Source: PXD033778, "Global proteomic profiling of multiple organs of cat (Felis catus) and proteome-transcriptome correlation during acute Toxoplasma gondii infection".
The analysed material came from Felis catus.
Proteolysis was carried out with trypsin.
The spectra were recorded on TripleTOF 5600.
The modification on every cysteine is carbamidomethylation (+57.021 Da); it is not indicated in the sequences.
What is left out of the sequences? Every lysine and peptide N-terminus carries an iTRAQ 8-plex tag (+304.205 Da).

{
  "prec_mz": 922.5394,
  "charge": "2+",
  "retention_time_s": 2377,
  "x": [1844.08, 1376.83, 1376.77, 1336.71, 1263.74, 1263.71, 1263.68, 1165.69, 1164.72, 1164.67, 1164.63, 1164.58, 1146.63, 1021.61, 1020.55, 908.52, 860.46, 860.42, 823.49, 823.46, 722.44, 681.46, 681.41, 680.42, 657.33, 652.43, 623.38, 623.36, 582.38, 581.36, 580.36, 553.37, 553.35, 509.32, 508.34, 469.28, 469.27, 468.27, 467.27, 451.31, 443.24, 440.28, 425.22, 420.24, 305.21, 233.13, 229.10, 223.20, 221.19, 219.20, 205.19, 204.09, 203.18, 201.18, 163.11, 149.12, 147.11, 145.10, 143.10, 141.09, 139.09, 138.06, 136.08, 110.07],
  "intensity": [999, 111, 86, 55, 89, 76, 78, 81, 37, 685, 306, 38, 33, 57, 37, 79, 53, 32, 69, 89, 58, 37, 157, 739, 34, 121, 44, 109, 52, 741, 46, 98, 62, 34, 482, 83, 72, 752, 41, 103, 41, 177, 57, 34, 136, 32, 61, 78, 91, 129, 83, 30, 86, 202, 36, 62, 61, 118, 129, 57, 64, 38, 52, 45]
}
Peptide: YIVPMITVDGK - high, 99%
Modifications: only the fixed ones
Formula: C71[13C]14H142N18[15N]2O22S
Monoisotopic mass: 1843.0739 Da
Precursor mass error: -5.2 ppm
Share of listed intensity explained: 65%
Bond coverage: 9 of 10
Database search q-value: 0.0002
Species: Felis catus
Precursor neutral mass: 1843.064 Da
Ions assigned: immonium Y at 136.08 | whole tag at 305.21 | a1 at 440.28 | y1 at 451.31 | b1 at 468.27 | y2 at 508.34 | a2 at 553.37 | b2 at 581.36 | y3 at 623.36 | a3 at 652.43 | PMITVD internal at 657.33 | b3 at 680.42 | y4 at 722.44 | y5 at 823.49 | b5 at 908.52 | b6 at 1021.61 | y8-H2O at 1146.63 | y8 at 1164.67 | y9 at 1263.74 | y10 at 1376.83 | parent at 1844.08